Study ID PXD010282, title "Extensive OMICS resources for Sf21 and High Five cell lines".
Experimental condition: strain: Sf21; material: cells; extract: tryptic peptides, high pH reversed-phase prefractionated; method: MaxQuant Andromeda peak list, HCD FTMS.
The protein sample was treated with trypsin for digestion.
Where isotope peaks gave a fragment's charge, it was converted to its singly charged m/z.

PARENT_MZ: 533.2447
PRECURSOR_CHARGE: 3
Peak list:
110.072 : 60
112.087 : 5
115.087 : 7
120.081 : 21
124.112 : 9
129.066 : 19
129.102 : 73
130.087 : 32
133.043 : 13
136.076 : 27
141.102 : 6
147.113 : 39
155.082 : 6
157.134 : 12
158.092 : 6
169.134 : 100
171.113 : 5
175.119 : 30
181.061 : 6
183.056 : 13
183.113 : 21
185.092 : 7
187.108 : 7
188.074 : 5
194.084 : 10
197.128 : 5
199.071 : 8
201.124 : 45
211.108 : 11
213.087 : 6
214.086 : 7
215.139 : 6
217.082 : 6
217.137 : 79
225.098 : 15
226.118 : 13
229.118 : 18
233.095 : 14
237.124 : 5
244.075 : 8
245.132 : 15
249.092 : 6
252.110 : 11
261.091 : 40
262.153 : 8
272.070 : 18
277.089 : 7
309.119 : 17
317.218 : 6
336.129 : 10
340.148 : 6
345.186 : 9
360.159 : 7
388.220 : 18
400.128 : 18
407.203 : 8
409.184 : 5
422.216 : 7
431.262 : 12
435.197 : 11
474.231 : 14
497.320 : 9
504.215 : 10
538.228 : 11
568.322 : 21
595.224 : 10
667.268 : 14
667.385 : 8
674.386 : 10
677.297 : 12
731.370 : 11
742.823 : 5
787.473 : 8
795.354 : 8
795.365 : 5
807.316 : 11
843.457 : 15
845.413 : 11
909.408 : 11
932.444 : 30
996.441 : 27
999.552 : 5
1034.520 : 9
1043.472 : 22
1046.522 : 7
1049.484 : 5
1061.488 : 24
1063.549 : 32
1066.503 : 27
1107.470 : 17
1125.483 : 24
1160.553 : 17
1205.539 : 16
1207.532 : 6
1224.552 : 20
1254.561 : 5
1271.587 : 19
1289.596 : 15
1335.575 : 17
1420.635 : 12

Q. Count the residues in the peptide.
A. 13 amino acid residues.

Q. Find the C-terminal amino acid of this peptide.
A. It is arginine (R).

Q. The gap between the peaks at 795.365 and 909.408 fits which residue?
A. Difference 114.043, in line with asparagine (N) (residue mass 114.043).

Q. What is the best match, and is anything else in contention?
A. IMEVESNKEEM(ox)SR, probability 0.99

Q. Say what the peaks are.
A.
* 112.09 = Imm-R-NH3
* 158.09 = y1-NH3
* 175.12 = y1
* 217.14 = a2
* 245.13 = b2
* 262.15 = y2
* 345.19 = y3-CH4SO
* 360.16 = int. MEV
* 409.18 = y3
* 474.23 = y4-CH4SO
* 538.23 = y4
* 667.27 = y5
* 677.30 = y11 2+
* 731.37 = y6-CH4SO
* 742.82 = y12 2+
* 795.37 = y6
* 845.41 = y7-CH4SO
* 909.41 = y7
* 932.44 = y8-CH4SO
* 996.44 = y8
* 1043.47 = b9-NH3
* 1061.49 = y9-CH4SO
* 1107.47 = y9-H2O
* 1125.48 = y9
* 1160.55 = y10-CH4SO
* 1207.53 = y10-NH3
* 1224.55 = y10
* 1289.60 = y11-CH4SO
* 1335.58 = y11-H2O
* 1420.64 = y12-CH4SO

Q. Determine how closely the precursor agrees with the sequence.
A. Calculated m/z 533.2447 implies an error of -0.1 ppm.